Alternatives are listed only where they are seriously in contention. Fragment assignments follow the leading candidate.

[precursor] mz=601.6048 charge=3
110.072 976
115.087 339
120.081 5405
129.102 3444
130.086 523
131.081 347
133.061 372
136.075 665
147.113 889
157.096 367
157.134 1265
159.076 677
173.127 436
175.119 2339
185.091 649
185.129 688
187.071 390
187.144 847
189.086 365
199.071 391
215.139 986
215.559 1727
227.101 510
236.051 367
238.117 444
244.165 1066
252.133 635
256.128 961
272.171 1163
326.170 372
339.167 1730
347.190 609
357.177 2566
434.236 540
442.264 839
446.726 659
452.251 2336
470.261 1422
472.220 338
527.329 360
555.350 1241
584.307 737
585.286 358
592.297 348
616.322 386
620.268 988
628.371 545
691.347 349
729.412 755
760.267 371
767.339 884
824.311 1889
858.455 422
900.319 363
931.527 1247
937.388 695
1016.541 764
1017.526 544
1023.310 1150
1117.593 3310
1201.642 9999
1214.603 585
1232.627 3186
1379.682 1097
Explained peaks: immonium H = 110.072; immonium F = 120.081; y(1)-H2O = 129.102; y(1)-NH3 = 130.086; y(1) = 147.113; y(2) = 244.165; y(6) = 620.268; y(7) = 767.339; b(9) = 824.311; b(10) = 937.388
Sequence: HAGEGEGGEIVFGGM(ox)DPK
Estimated confidence: probable
Modifications: oxidation on M15
Theoretical neutral mass: 1801.7941 Da
Error: -0.9 ppm
Share of listed intensity explained: 23%
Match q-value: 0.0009
Protein's organism: Brachypodium distachyon
Measured neutral mass: 1801.793 Da
Order not shown by the fragments: H1-E9, G13-D16

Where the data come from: The sample material stems from Brachypodium distachyon. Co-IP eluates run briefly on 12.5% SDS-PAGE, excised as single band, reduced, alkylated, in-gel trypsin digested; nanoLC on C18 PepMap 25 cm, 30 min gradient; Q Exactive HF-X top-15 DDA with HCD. Enzyme: trypsin. Charge deconvolution was applied to those fragments whose charge was readable.